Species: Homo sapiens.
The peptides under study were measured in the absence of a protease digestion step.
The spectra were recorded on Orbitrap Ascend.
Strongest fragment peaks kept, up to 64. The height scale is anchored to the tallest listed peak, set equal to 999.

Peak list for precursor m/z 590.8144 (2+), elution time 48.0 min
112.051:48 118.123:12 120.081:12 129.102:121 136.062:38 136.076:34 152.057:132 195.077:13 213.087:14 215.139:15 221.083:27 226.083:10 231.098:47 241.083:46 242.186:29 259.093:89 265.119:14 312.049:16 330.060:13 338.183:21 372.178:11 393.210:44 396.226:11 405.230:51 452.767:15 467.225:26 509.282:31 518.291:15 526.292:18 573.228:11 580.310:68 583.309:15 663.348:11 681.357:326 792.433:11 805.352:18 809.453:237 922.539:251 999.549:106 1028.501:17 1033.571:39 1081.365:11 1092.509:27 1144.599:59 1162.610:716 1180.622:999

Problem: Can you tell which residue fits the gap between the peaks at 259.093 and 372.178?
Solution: Difference 113.085, in line with leucine or isoleucine (L/I) (residue mass 113.084).

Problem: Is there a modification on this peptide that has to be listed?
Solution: No, there is none to report.

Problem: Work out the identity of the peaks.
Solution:
338.183	y2+ +RY
467.225	y3+ +E
580.310	y4+ +L
681.357	y5+ +T
809.453	y6+ +K
405.230	y6++
922.539	y7+ +I
526.292	y8++ +E
259.093	b2+ +EE
372.178	b3+ +I
999.549	b8+
663.348	y5-H2O+
792.433	y6-NH3+
396.226	y6-H2O++
452.767	y7-H2O++
1033.571	y8-H2O+
241.083	b2-H2O+
583.309	b5-H2O+
231.098	a2+
1180.622	precursor+
136.076	imm. Y

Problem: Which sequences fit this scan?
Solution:
1. EEIKTLERY	firm